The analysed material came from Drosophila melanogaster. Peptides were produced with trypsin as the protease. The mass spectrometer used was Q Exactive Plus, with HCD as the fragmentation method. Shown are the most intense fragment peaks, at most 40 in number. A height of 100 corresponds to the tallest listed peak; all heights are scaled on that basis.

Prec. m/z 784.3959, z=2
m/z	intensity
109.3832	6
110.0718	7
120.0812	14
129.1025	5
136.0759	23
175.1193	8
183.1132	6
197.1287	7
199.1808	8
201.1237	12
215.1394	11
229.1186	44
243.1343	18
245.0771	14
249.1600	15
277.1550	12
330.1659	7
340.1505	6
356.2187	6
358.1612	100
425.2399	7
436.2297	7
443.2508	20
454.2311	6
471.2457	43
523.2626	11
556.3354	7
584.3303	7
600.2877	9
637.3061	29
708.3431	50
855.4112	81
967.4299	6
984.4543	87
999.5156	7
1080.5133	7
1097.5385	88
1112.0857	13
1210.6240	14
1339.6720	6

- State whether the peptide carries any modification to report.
  No, none to report.

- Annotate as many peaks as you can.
  Imm-F = 120.0812; y1 = 175.1193; a2 = 201.1237; int EI-CO = 215.1394; b2 = 229.1186; int EI = 243.1343; int DE = 245.0771; a3 = 330.1659; b3-H2O = 340.1505; int EIL = 356.2187; b3 = 358.1612; y3 = 436.2297; a4 = 443.2508; b4 = 471.2457; y4 = 523.2626; a5 = 556.3354; b5 = 584.3303; y5 = 637.3061; y6 = 708.3431; y7 = 855.4112; y8-NH3 = 967.4299; y8 = 984.4543; y9-NH3 = 1080.5133; y9 = 1097.5385; y10 = 1210.6240; y11 = 1339.6720

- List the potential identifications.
  LDEILEFANSNFR
Confidence in the match: firm
Close rivals: -

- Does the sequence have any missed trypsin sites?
  Zero.

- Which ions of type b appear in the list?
  b2, b3, b4 and b5.

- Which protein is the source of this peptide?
  Leukotriene A(4) hydrolase (pepCG10602, Q9VJ39), residues 625 to 637; it is shared, with other genes numbering 1.

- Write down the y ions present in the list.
  y1, y3, y4, y5, y6, y7, y8, y9, y10 and y11.